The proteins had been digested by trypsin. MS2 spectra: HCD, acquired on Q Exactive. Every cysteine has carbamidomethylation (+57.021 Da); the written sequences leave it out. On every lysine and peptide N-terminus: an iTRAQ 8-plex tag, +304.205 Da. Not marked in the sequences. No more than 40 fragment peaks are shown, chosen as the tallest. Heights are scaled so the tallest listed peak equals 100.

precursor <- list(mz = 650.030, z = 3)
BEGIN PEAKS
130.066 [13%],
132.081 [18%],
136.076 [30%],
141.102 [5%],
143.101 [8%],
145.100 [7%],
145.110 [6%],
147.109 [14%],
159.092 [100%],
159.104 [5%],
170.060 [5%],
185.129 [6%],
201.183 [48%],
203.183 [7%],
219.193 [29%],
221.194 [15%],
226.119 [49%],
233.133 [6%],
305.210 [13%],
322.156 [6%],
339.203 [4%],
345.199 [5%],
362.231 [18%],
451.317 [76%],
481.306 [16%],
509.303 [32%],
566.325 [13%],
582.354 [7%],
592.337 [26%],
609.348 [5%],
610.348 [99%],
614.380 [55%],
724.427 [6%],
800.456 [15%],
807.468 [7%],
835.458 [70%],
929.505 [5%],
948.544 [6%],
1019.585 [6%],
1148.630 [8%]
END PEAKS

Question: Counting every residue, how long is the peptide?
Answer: It has 11 residues.

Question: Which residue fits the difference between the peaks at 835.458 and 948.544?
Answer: The gap equals 113.086 and corresponds to leucine or isoleucine (L/I), which has a residue mass of 113.084.

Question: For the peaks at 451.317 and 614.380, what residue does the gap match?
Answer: Peak-to-peak difference 163.063; matches tyrosine (Y), residue mass 163.063.

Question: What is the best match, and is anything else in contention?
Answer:
1. GFTPQLAEWYK, confident

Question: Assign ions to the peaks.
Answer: immonium W at 159.092; b3 at 610.348; y1 at 451.317; b5 at 835.458; y2 at 614.380; PQ internal at 226.119; b2 at 509.303; immonium Y at 136.076; b3-H2O at 592.337; b1 at 362.231; a2 at 481.306; y3 at 800.456; cleaved tag at 305.210; b8 at 1148.630; a3 at 582.354; a5 at 807.468; b6 at 948.544; b7 at 1019.585; LA internal at 185.129; y4 at 929.505; PQL internal at 339.203

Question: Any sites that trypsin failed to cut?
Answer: No site was missed.

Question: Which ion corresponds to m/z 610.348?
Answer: Ion: b3. m/z: 610.348. Corresponds to the first 3 residues (GFT), charge 1+.